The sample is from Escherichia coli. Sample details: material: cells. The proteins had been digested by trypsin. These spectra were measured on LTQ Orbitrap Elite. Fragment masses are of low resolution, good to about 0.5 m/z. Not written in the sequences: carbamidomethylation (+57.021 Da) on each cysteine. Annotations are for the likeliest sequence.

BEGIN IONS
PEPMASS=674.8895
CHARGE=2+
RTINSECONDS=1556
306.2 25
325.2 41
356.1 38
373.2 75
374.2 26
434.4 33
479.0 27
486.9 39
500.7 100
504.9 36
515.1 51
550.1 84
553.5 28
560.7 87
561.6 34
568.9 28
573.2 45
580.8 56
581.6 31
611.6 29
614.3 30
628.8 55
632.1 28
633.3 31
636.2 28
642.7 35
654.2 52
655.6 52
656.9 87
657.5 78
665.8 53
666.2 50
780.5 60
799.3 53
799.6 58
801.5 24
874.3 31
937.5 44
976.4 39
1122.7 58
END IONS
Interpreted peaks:
y3 +PTR: 373.2
y5 +QL: 614.3
y7 +KG: 799.6
y10 +DAH: 1122.7
b5: 550.1
b9: 976.4
parent-H2O²⁺: 665.8
y3+i: 374.2
Best match: LLDAHKGQLPTR, probability 0.90
Modifications: none; Formula: C59H101N19O17; Bonds covered: 4 of 11; Taxon: Escherichia coli; Observed mass: 1347.764 Da; Order not fixed by the main ion series: D3-H5, K6-G7, Q8-L9, P10-R12